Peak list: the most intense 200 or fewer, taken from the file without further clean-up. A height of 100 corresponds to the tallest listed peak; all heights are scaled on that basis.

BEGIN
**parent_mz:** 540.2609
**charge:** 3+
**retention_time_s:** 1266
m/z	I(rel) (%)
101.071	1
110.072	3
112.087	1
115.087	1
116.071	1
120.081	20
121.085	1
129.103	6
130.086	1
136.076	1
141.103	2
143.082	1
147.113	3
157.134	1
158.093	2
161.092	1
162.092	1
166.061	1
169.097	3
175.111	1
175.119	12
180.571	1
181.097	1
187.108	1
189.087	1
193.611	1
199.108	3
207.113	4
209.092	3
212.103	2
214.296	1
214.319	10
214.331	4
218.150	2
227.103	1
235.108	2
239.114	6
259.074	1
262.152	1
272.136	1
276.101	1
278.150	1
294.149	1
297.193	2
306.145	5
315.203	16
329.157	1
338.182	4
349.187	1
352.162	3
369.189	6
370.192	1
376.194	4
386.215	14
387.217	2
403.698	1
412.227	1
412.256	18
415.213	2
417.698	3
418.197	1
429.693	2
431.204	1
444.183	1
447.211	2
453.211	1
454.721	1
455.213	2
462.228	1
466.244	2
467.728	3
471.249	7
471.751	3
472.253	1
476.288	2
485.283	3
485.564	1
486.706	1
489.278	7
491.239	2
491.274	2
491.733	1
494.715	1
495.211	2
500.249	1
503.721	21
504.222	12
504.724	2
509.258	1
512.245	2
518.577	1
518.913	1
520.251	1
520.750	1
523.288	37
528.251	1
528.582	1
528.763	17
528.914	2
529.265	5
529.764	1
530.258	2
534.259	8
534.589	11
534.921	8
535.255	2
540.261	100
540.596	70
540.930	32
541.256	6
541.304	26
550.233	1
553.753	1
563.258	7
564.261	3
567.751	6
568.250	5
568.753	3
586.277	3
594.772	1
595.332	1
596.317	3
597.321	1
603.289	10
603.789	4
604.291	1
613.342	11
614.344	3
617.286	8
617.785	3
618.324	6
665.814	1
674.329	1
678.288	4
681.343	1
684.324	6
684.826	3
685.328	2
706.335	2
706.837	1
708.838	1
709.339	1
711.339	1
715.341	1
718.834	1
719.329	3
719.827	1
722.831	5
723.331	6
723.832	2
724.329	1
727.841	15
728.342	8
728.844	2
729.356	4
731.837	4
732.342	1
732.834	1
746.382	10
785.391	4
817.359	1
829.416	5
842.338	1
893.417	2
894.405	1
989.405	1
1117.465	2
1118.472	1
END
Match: FSGRN(+0.98)DRGDQVPNR
Confidence: 99%
Theoretical neutral mass: 1617.7608 Da
Intensity explained: 64%
Cleavages seen: 11 of 13
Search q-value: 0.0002
From protein: Cell division cycle and apoptosis regulator protein 1 (CCAR1, Q8IX12)
Location: 301-314
Residues whose order the peaks leave open: G3-R4, G8-D9
Fragment ions: 101.071 Imm-Q, 112.087 Imm-R-NH3, 120.081 Imm-F, 121.085 Imm-F isotope, 158.093 y1-NH3, 175.119 y1, 193.611 y3(2+), 207.113 a2, 212.103 int(PN), 235.108 b2, 272.136 y2-NH3, 329.157 int(GRN(+0.98)), 369.189 y3-NH3, 370.192 y3-NH3 isotope, 386.215 y3, 387.217 y3 isotope, 417.698 b7(2+), 418.197 b7(2+) isotope, 431.204 b4-NH3, 444.183 int(GRN(+0.98)D), 462.228 y12(3+), 471.249 y8(2+), 471.751 y8(2+) isotope, 472.253 y8(2+) 2nd isotope, 485.283 y4, 491.239 y13(3+), 494.715 b9-H2O(2+), 495.211 b9-NH3(2+), 503.721 b9(2+), 504.222 b9(2+) isotope, 504.724 b9(2+) 2nd isotope, 520.251 y9-NH3(2+), 520.750 y9-NH3(2+) isotope, 528.763 y9(2+), 529.265 y9(2+) isotope, 529.764 y9(2+) 2nd isotope, 534.259 parent-H2O(3+), 534.589 parent-NH3(3+), 534.921 parent-NH3(3+) isotope, 535.255 parent-NH3(3+) 2nd isotope, 540.261 parent(3+), 540.596 parent(3+) isotope, 540.930 parent(3+) 2nd isotope, 563.258 b5, 564.261 b5 isotope, 567.751 b10(2+), 568.250 b10(2+) isotope, 568.753 b10(2+) 2nd isotope, 586.277 y10(2+), 596.317 y5-NH3, 597.321 y5-NH3 isotope, 613.342 y5, 614.344 y5 isotope, 617.286 b11(2+), 617.785 b11(2+) isotope, 665.814 b12(2+), 678.288 b6, 684.324 y12-NH3(2+), 684.826 y12-NH3(2+) isotope, 685.328 y12-NH3(2+) 2nd isotope, 711.339 y6-NH3, 722.831 b13(2+), 723.331 b13(2+) isotope, 723.832 b13(2+) 2nd isotope, 724.329 b13(2+) 3rd isotope, 727.841 y13-NH3(2+), 728.342 y13-NH3(2+) isotope, 728.844 y13-NH3(2+) 2nd isotope, 785.391 y7, 817.359 b7-NH3, 989.405 b9-NH3, 1117.465 b10-NH3, 1118.472 b10-NH3 isotope

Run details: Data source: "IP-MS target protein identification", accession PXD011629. Antibody cross-linked to CNBr-activated Sepharose 4B, pull-down from membrane or nuclear extracts; target band excised from Coomassie-stained SDS-PAGE, in-gel digested; LC-MS/MS on Q Exactive or LTQ Orbitrap Velos. Sample details: material: SDS-PAGE gel band of immunoprecipitate; treatment: immunoprecipitation with monoclonal antibody; extract: antibody pull-down, in-gel digest. The sample was digested using trypsin. Method used for fragmentation: HCD.